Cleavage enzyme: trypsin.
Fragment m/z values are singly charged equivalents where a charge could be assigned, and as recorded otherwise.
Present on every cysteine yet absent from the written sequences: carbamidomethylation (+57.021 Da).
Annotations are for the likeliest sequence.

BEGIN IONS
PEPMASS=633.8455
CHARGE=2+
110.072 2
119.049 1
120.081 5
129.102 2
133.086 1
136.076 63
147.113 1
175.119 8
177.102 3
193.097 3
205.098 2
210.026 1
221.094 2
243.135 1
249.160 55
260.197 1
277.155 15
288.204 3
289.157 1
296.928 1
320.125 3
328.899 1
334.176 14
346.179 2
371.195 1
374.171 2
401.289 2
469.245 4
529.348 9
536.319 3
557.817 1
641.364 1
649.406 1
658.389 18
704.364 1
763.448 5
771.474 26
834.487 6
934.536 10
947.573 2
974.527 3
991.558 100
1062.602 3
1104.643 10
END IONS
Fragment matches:
175.119,y1
288.204,y2
536.319,y4
649.406,y5
763.448,y6
834.487,y7
947.573,y8
1062.602,y9
205.098,b2
320.125,b3
177.102,a2
120.081,imm. F
Top hit: GFDLANITFIR, 0.90
Modified residues: none
Elemental formula: C59H91N15O16
Precursor error: -0.3 ppm
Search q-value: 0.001
Precursor neutral mass: 1265.676 Da
Order not shown by the fragments: G1-F2, T8-F9